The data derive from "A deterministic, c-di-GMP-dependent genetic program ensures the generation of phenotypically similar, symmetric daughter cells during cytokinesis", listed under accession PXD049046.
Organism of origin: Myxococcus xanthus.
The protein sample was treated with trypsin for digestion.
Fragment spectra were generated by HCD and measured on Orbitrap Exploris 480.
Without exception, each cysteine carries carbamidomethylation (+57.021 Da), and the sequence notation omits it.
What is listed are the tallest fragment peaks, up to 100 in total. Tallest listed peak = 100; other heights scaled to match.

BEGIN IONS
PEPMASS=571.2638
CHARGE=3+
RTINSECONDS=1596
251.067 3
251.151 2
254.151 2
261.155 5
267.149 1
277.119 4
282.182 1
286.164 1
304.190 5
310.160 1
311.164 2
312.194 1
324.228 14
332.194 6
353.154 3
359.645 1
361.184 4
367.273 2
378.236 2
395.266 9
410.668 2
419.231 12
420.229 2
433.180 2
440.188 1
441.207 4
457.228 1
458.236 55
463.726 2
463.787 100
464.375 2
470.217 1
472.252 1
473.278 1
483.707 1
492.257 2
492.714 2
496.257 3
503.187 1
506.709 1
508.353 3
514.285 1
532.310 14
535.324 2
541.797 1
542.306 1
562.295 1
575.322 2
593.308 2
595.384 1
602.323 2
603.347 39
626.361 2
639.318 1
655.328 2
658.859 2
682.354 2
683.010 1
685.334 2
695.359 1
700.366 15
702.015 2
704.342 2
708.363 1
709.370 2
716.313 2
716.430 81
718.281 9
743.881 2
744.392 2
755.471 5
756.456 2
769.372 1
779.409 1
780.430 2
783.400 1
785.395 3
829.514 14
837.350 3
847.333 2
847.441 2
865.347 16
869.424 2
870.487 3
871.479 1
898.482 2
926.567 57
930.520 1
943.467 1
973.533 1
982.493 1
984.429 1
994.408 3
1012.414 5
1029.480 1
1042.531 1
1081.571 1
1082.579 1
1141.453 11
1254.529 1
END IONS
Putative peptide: SQHSYDFFELPEGR (0.99)
Formula: C77H106N20O25 | Monoisotopic mass: 1710.7638 Da | Error: +3.4 ppm | Measured neutral mass: 1710.770 Da
Assignments: 361.184 -> y3, 458.236 -> y4, 286.164 -> y5^2, 700.366 -> y6, 847.441 -> y7, 353.154 -> b3, 440.188 -> b4, 718.281 -> b6, 359.645 -> b6^2, 865.347 -> b7, 433.180 -> b7^2, 1012.414 -> b8, 506.709 -> b8^2, 1141.453 -> b9, 1254.529 -> b10, 441.207 -> y4-NH3, 682.354 -> y6-H2O, 847.333 -> b7-H2O, 994.408 -> b8-H2O, 837.350 -> a7, 503.187 -> int HSYD
Another precursor seems to contribute: TIPIIAISAGGK, charge 2, m/z 570.85; its peaks: 261.155 -> y3, 312.194 -> b3, 332.194 -> y4, 532.310 -> y6, 603.347 -> y7, 716.430 -> y8, 829.514 -> y9, 926.567 -> y10